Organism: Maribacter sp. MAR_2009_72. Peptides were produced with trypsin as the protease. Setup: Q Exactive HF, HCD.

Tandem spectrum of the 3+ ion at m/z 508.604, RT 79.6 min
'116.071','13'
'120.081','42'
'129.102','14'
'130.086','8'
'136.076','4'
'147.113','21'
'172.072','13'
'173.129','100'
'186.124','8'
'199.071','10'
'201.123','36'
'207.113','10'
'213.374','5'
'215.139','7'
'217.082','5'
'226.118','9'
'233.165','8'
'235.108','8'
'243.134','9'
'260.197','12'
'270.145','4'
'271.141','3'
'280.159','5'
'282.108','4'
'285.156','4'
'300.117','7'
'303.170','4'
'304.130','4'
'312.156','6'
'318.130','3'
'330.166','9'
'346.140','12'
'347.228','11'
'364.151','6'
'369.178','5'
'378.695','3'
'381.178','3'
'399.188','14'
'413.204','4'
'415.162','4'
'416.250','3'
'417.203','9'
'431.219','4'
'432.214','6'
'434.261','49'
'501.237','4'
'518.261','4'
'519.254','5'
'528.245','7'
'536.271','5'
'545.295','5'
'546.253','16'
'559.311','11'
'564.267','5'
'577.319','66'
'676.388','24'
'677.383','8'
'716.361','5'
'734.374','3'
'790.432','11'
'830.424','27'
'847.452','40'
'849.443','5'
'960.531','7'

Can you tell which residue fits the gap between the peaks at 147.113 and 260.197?
Taking the difference yields 113.084, in agreement with leucine or isoleucine (L/I), residue mass 113.084.

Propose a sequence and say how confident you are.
{"SLESFLGNVE[Methyl]SSLK": "90%"}

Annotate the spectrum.
  120.081 F immonium
  129.102 y1-H2O
  130.086 y1-NH3
  147.113 y1
  172.072 internal-GN
  173.129 a2
  199.071 internal-ES-H2O
  201.123 b2
  207.113 internal-SF-CO
  215.139 internal-LE-CO
  217.082 internal-ES
  235.108 internal-SF
  243.134 internal-LE
  260.197 y2
  271.141 internal-GNV
  280.159 y5-H2O++
  285.156 internal-LGN
  300.117 internal-E[Methyl]SS-H2O
  312.156 b3-H2O
  318.130 internal-E[Methyl]SS
  330.166 b3
  346.140 internal-ESF-H2O
  347.228 y3
  364.151 internal-ESF
  399.188 b4-H2O
  416.250 y4-H2O
  417.203 b4
  434.261 y4
  536.271 a5
  546.253 b5-H2O
  559.311 y5-H2O
  564.267 b5
  577.319 y5
  676.388 y6
  716.361 b7-H2O
  734.374 b7
  790.432 y7
  830.424 y8-NH3
  847.452 y8
  960.531 y9

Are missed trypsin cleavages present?
It has none.